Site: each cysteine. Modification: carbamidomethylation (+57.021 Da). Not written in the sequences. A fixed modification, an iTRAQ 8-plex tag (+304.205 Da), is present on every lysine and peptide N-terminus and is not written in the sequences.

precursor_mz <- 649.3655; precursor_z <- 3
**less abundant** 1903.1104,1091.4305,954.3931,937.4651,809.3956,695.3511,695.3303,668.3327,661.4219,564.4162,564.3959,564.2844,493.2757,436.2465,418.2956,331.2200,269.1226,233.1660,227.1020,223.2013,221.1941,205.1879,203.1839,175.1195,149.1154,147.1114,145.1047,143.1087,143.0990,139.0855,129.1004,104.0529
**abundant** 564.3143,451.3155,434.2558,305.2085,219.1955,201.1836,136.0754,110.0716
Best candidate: MGAMNQALNFIK
Confidence in the match: very high, 99%
Modified residues: only the fixed ones; Chemical formula: C72[13C]14H144N22[15N]2O22S2; Monoisotopic mass: 1945.0739 Da; Mass error: +0.4 ppm; Matched intensity: 32%; Cleavages seen: 8 of 11; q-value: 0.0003; Precursor neutral mass: 1945.075 Da
Peak annotations:
104.0529	imm M
436.2465	b1+
451.3155	y1+
493.2757	b2+
564.3143	b3+
564.3959	y2+
695.3511	b4+
809.3956	b5+
937.4651	b6+

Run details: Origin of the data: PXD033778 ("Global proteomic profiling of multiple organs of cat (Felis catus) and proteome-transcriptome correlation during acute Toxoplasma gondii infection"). The sample derives from Felis catus. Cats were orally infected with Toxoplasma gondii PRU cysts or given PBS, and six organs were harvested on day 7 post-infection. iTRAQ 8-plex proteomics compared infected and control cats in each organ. Recorded for this sample: time: 7 days post-infection. Protein cleavage by trypsin. MS used: TripleTOF 5600.